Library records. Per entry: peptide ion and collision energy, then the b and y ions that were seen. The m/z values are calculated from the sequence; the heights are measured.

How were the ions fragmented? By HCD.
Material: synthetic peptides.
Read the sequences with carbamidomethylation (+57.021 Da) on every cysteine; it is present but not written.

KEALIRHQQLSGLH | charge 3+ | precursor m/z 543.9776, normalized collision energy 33
[156.077, 1000] <y1>;[258.145, 40] <b2>;[269.161, 60] <y2>;[326.182, 50] <y3>;[329.182, 10] <b3>;[413.214, 70] <y4>
[424.759, 20] <b7^2+>;[460.241, 10] <y8^2+>;[488.788, 40] <b8^2+>;[526.298, 30] <y5>;[552.817, 80] <b9^2+>;[594.833, 60] <y10^2+>
[609.359, 40] <b10^2+>;[651.375, 60] <y11^2+>;[652.875, 20] <b11^2+>;[681.386, 80] <b12^2+>;[686.894, 220] <y12^2+>;[737.928, 40] <b13^2+>
[751.415, 190] <y13^2+>;[848.510, 20] <b7>;[919.474, 10] <y8>;[1217.711, 30] <b10>

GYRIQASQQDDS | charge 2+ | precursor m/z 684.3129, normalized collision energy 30
[106.050, 90] <y1>;[221.077, 260] <y2>;[336.104, 80] <y3>;[345.190, 40] <b6^2+>;[377.193, 430] <b3>;[388.706, 70] <b7^2+>
[452.735, 100] <b8^2+>;[464.162, 260] <y4>;[490.277, 280] <b4>;[516.765, 120] <b9^2+>;[592.221, 50] <y5>;[618.336, 1000] <b5>
[679.253, 60] <y6>;[689.373, 990] <b6>;[750.290, 50] <y7>;[776.405, 750] <b7>;[904.464, 1000] <b8>;[1032.522, 450] <b9>
[1147.549, 300] <b10>

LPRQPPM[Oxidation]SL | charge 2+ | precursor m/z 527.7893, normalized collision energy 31
[132.102, 160] <y1>;[211.144, 180] <b2>;[219.134, 860] <y2>;[296.682, 590] <b5^2+>;[345.208, 280] <b6^2+>;[367.245, 260] <b3>
[418.726, 600] <b7^2+>;[462.242, 500] <b8^2+>;[463.222, 380] <y4>;[471.247, 640] <y8^2+>;[495.304, 1000] <b4>;[560.275, 410] <y5>
[592.357, 370] <b5>;[836.445, 740] <b7>;[844.435, 270] <y7>;[941.487, 290] <y8>

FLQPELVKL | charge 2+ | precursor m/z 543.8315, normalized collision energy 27
[132.102, 20] <y1>;[260.197, 280] <y2>;[261.160, 340] <b2>;[349.726, 20] <y6^2+>;[359.265, 70] <y3>;[389.218, 220] <b3>
[413.755, 40] <y7^2+>;[470.297, 20] <y8^2+>;[472.349, 50] <y4>;[601.392, 30] <y5>;[698.445, 1000] <y6>;[728.398, 30] <b6>
[826.503, 230] <y7>;[939.587, 50] <y8>

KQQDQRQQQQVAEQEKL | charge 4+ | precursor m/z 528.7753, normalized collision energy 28
[132.102, 50] <y1>;[260.197, 70] <y2>;[314.656, 20] <b5^2+>;[347.513, 40] <b8^3+>;[359.193, 60] <y6^2+>;[389.239, 40] <y3>
[390.199, 210] <b9^3+>;[392.707, 20] <b6^2+>;[408.727, 20] <y7^2+>;[432.885, 270] <b10^3+>;[456.736, 60] <b7^2+>;[465.908, 50] <b11^3+>
[517.298, 110] <y4>;[520.765, 330] <b8^2+>;[584.794, 620] <b9^2+>;[646.341, 300] <y5>;[648.824, 1000] <b10^2+>;[661.000, 20] <b16^3+>
[698.358, 280] <b11^2+>;[717.378, 810] <y6>;[733.877, 70] <b12^2+>;[798.398, 40] <b13^2+>;[816.446, 160] <y7>;[862.427, 20] <b14^2+>
[926.948, 30] <b15^2+>;[944.505, 30] <y8>

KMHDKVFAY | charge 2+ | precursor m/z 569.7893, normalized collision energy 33
[182.081, 1000] <y1>;[253.118, 420] <y2>;[260.143, 150] <b2>;[320.665, 50] <b5^2+>;[370.200, 70] <b6^2+>;[371.692, 20] <y6^2+>
[397.202, 200] <b3>;[400.187, 60] <y3>;[440.222, 410] <y7^2+>;[443.734, 250] <b7^2+>;[479.252, 480] <b8^2+>;[499.255, 20] <y4>
[505.742, 90] <y8^2+>;[512.229, 290] <b4>;[640.324, 210] <b5>;[739.392, 260] <b6>;[742.377, 130] <y6>;[879.436, 350] <y7>
[886.460, 230] <b7>;[957.497, 110] <b8>;[1010.476, 110] <y8>

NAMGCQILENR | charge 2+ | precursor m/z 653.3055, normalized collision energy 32
[175.119, 120] <y1>;[186.087, 380] <b2>;[289.162, 220] <y2>;[317.128, 230] <b3>;[374.149, 50] <b4>;[418.204, 230] <y3>
[466.735, 40] <y7^2+>;[531.289, 410] <y4>;[534.180, 20] <b5>;[560.766, 50] <y9^2+>;[596.284, 10] <y10^2+>;[644.373, 230] <y5>
[662.238, 20] <b6>;[772.431, 200] <y6>;[775.323, 10] <b7>;[932.462, 190] <y7>;[989.483, 1000] <y8>;[1120.524, 380] <y9>
[1191.561, 20] <y10>